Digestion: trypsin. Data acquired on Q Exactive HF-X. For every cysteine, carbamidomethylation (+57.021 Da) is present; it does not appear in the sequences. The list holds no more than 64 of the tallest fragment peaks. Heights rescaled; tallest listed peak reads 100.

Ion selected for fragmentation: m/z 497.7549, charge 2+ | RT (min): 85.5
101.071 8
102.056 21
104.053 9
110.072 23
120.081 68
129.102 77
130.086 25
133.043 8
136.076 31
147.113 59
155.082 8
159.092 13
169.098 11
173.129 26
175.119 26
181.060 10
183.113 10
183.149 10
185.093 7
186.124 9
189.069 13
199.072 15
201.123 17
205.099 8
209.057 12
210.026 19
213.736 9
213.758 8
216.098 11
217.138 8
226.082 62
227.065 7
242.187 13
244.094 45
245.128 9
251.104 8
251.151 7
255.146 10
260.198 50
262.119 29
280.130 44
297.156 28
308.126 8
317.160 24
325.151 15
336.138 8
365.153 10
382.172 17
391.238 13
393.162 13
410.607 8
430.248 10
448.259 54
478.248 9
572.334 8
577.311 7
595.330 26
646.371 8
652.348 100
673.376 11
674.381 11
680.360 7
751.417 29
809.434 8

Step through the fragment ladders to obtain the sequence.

For the precursor at m/z 497.7549 in charge state 2+, the neutral mass is 993.495 Da.

y series, C-terminal residue first, counted from water plus a proton (19.018):
y1 147.113: +128.095 = K
y2 260.198: +113.085 = L/I
y3 391.238: +131.040 = M
y4 448.259: +57.021 = G
y5 595.330: +147.071 = F
y6 652.348: +57.018 = G
y7 751.417: +99.069 = V
Last y ion to whole peptide (MH+): 243.09 = tentatively D + Q, or E + N, or G + W, order unknown

Reading, N- to C-terminus: <243.09>VGFGMLK (unresolved stretches are given as masses). L = Leu or Ile.

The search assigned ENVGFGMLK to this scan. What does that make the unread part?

EN weighs 243.086, for the gap of 243.09.
Total: 993.495 Da calculated, 993.495 Da from the precursor.

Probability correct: 99%
Annotated peaks: y1 147.113, y2 260.198, y3 391.238, y4 448.259, y5 595.330, y6 652.348, y7 751.417, b2 244.094, y1-H2O 129.102, y1-NH3 130.086, y2-H2O 242.187, y4-H2O 430.248, b2-H2O 226.082, b2-NH3 227.065, b3-H2O 325.151, b4-H2O 382.172, a1 102.056, a2 216.098, int. GM 189.069, int. GF 205.099, int. GFG 262.119, int. FGM 336.138, int. GFGM 393.162, imm M 104.053, imm F 120.081